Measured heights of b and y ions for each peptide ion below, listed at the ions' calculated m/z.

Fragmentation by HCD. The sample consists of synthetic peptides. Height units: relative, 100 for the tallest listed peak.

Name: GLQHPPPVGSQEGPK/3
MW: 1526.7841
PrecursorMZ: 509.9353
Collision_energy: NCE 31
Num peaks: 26
147.1128 2 y1
171.1128 7 b2
244.1656 6 y2
267.1452 2 b5++
301.1870 16 y3
315.6715 41 b6++
323.1638 2 y6++
364.1979 25 b7++
430.2296 7 y4
436.2303 4 b4
449.7351 2 y9++
498.2614 6 y10++
533.2831 16 b5
546.7878 15 y11++
558.2882 6 y5
614.3094 7 b12++
615.3173 2 y12++
630.3358 23 b6
645.3203 11 y6
702.3417 100 y7
801.4101 18 y8
826.4570 3 b8
883.4785 2 b9
898.4629 10 y9
995.5156 3 y10
1092.5684 9 y11

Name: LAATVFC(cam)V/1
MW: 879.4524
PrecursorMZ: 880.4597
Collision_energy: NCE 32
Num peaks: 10
185.1284 43 b2
256.1656 35 b3
278.1169 100 y2
357.2133 61 b4
425.1853 58 y3
456.2816 33 b5
524.2537 4 y4
625.3014 4 y5
696.3385 1 y6
763.3807 3 b7

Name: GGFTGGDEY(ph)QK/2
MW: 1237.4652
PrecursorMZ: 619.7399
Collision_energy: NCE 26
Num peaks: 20
147.1128 4 y1
262.1186 23 b3
275.1714 3 y2
363.1663 28 b4
420.1878 6 b5
438.6604 2 y7++
477.2092 2 b6
489.1842 41 y8++
518.2010 8 y3
562.7184 19 y9++
591.2292 2 y10++
592.2361 1 b7
647.2437 9 y4
762.2706 10 y5
819.2921 34 y6
876.3135 100 y7
964.3084 1 b9
977.3612 48 y8
1092.3669 2 b10
1124.4296 1 y9